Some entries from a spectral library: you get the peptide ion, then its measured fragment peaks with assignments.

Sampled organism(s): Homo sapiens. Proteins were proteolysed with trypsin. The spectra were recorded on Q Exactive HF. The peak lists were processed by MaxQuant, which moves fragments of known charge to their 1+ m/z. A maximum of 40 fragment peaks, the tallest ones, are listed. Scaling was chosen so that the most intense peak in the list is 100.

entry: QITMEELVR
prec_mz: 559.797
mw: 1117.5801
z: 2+
moz: [147.112,157.096,158.092,159.091,169.133,175.119,185.165,186.086,196.144,197.129,199.180,205.100,213.158,214.118,214.154,215.136,246.155,257.158,257.795,274.189,276.169,278.784,315.902,325.186,326.169,362.136,387.269,516.311,543.251,627.343,645.358,705.344,776.397,877.439]
intensity: [12,18,14,11,16,64,13,10,58,45,8,20,10,9,39,13,19,12,8,8,8,10,9,12,23,11,21,33,11,13,53,14,27,100]
ion: [null,null,"y1-NH3+",null,null,"y1+","internal LV-CO",null,null,"internal IT-H2O",null,null,"internal LV",null,"a2+","internal IT",null,"y2-NH3+",null,"y2+",null,null,null,"b3-H2O+","b3-NH3+","internal TME","y3+","y4+",null,"y5-H2O+","y5+",null,"y6+","y7+"]
How sure: 99%

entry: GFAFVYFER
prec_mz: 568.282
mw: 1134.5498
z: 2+
moz: [151.024,159.092,175.119,177.102,180.400,191.118,194.169,205.097,216.041,219.113,219.150,231.113,235.145,240.659,247.143,251.102,259.144,269.124,276.135,283.146,287.135,298.670,304.163,311.137,318.185,321.159,378.179,410.206,434.202,451.230,597.266,614.295,696.326,704.357,713.362,860.429,931.470]
intensity: [3,6,28,100,3,17,3,69,3,16,10,4,5,3,5,6,5,4,32,6,9,3,5,4,3,5,5,4,9,9,8,75,5,4,71,58,59]
ion: [null,null,"y1+","a2+",null,"internal FA-CO",null,"b2+",null,"internal FA","internal FV-CO",null,null,null,"internal FV",null,null,null,"b3+","internal YF-CO","y2-NH3+",null,"y2+","internal YF",null,null,null,"internal FVY","y3-NH3+","y3+","y4-NH3+","y4+",null,null,"y5+","y6+","y7+"]
How sure: 99%